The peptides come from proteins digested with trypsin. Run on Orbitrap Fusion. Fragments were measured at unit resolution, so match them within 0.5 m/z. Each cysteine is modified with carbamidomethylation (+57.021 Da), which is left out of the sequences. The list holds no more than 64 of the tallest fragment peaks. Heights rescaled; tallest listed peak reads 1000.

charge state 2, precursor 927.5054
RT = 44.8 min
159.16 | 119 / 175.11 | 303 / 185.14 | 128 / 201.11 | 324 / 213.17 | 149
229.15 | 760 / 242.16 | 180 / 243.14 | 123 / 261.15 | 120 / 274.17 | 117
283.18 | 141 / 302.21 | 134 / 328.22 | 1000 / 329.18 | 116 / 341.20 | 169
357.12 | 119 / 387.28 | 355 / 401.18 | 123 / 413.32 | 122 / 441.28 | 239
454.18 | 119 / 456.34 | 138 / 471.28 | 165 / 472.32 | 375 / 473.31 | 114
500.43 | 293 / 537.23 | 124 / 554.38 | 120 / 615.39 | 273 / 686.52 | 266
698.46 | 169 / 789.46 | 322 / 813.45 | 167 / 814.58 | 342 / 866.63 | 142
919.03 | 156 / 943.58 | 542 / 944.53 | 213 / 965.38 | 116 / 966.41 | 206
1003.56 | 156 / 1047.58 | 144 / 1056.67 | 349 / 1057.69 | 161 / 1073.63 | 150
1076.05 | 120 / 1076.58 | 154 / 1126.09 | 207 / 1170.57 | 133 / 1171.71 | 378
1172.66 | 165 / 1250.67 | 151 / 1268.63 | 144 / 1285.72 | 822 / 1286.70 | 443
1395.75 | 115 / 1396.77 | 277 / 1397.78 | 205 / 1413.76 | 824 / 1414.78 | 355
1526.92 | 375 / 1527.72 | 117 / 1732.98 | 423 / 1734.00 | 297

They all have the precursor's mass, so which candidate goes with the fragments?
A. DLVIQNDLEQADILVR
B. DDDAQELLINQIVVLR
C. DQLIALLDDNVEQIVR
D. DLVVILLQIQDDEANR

Best fit: A

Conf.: secure
Ion assignments:
mz,ion
175.11,y1
201.11,a2
229.15,b2
274.17,y2
328.22,b3
387.28,y3
413.32,a4
441.28,b4
472.32,y8++
500.43,y4
615.39,y5
686.52,y6
698.46,y12-H2O++
813.45,y14++
814.58,y7
943.58,y8
944.53,y8 isotope
1056.67,y9
1057.69,y9 isotope
1171.71,y10
1172.66,y10 isotope
1268.63,y11-NH3
1285.72,y11
1286.70,y11 isotope
1395.75,y12-H2O
1396.77,y12-NH3
1397.78,y12-NH3 isotope
1413.76,y12
1414.78,y12 isotope
1526.92,y13